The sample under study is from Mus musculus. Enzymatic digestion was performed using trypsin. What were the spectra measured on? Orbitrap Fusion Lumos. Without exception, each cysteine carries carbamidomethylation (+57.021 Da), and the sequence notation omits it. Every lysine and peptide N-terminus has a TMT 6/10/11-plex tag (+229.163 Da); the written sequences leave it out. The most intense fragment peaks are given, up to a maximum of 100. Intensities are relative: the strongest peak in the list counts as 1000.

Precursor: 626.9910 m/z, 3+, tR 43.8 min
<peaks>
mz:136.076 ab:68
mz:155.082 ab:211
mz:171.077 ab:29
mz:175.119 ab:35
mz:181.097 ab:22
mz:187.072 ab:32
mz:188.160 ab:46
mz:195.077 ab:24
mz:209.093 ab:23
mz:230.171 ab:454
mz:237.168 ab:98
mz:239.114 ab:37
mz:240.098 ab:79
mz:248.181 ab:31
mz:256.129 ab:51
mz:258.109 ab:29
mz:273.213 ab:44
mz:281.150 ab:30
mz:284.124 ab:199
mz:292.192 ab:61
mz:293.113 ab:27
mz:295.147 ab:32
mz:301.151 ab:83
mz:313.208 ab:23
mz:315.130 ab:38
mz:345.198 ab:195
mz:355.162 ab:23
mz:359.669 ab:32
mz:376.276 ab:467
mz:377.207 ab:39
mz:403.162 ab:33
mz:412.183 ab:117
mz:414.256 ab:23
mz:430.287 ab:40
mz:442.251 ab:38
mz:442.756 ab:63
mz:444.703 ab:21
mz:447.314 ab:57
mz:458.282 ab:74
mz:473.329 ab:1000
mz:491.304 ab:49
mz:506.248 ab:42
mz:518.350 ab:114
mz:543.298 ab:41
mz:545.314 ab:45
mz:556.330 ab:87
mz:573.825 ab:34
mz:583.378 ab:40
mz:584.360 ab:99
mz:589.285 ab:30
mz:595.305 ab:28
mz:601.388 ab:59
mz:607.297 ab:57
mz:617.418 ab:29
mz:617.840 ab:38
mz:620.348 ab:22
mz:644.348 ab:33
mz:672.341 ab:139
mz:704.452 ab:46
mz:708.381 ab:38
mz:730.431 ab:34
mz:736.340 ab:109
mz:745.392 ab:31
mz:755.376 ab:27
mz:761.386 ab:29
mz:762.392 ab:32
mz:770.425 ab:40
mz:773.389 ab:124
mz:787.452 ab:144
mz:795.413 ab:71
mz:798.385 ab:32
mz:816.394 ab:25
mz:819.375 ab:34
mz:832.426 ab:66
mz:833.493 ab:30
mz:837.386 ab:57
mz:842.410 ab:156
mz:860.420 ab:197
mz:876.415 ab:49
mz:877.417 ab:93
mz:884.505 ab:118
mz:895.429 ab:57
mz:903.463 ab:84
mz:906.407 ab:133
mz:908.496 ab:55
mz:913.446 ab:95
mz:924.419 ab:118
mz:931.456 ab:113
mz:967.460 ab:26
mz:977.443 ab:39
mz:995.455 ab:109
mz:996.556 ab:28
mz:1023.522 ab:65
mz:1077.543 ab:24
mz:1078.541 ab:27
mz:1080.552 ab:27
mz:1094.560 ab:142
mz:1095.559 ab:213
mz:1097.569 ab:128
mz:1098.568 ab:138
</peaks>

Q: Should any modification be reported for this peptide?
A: Yes, the peptide is modified: oxidation on M1.

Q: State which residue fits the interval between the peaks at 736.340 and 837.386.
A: Spacing 101.046 -> threonine (T), residue mass 101.048.

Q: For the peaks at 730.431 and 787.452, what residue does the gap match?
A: With a residue mass of 57.021, glycine (G) matches the gap of 57.021.

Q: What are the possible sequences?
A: {"M(ox)ETETSAPGEQPK": "firm"}

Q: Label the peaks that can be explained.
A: 376.276 [y1], 473.329 [y2], 237.168 [y2(2+)], 601.388 [y3], 730.431 [y4], 787.452 [y5], 884.505 [y6], 442.756 [y6(2+)], 377.207 [b1], 506.248 [b2], 607.297 [b3], 736.340 [b4], 837.386 [b5], 924.419 [b6], 995.455 [b7], 583.378 [y3-H2O], 584.360 [y3-NH3], 770.425 [y5-NH3], 442.251 [b2-CH4SO], 543.298 [b3-CH4SO], 589.285 [b3-H2O], 672.341 [b4-CH4SO], 773.389 [b5-CH4SO], 819.375 [b5-H2O], 860.420 [b6-CH4SO], 906.407 [b6-H2O], 931.456 [b7-CH4SO], 977.443 [b7-H2O], 967.460 [a7], 256.129 [SAP internal], 284.124 [PGE internal], 315.130 [GEQ internal], 355.162 [EQP internal], 412.183 [PGEQ internal], 230.171 [tag ion]
Looks chimeric with: DLSSEDK, 2+, precursor 626.35. Ions: 458.282 [b2], 491.304 [y2], 545.314 [b3], 620.348 [y3], 761.386 [b5], 876.415 [b6]